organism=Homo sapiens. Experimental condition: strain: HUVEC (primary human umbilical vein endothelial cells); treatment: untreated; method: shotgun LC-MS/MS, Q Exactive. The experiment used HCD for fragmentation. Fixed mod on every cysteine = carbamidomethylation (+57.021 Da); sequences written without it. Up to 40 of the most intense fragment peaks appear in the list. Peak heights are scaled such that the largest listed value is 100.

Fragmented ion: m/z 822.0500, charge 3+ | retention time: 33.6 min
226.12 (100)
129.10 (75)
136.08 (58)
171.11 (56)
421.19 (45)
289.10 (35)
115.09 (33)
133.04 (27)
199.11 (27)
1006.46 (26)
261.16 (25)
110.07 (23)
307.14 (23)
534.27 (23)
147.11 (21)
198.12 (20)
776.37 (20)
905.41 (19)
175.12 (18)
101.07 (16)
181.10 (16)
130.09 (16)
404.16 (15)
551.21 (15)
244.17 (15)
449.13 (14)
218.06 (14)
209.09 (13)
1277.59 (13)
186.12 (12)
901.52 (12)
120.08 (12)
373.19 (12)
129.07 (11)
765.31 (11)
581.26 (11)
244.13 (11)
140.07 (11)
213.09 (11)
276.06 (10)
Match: PTPQFGGKDCVGDVTENQICNK
Confidence in the match: probable
Alternatives: nothing close
PTMs: only the fixed ones
Molecular formula: C102H162N30O37S2
Calculated monoisotopic mass: 2463.1159 Da
Backbone bonds with an ion: 9 of 21
Protein match: Thrombospondin-1 (THBS1, P07996)
Species: Homo sapiens
Measured neutral mass: 2463.128 Da
Annotated peaks:
m/z 129.10: y1-H2O
m/z 171.11: a2
m/z 421.19: y3
m/z 133.04: imm. C(cam)
m/z 199.11: b2
m/z 1006.46: y8
m/z 261.16: y2
m/z 534.27: y4
m/z 147.11: y1
m/z 776.37: y6
m/z 905.41: y7
m/z 101.07: imm. Q
m/z 181.10: b2-H2O
m/z 130.09: y1-NH3
m/z 404.16: y3-NH3
m/z 1277.59: y11
m/z 120.08: imm. F
m/z 373.19: internal PQF
m/z 244.13: y2-NH3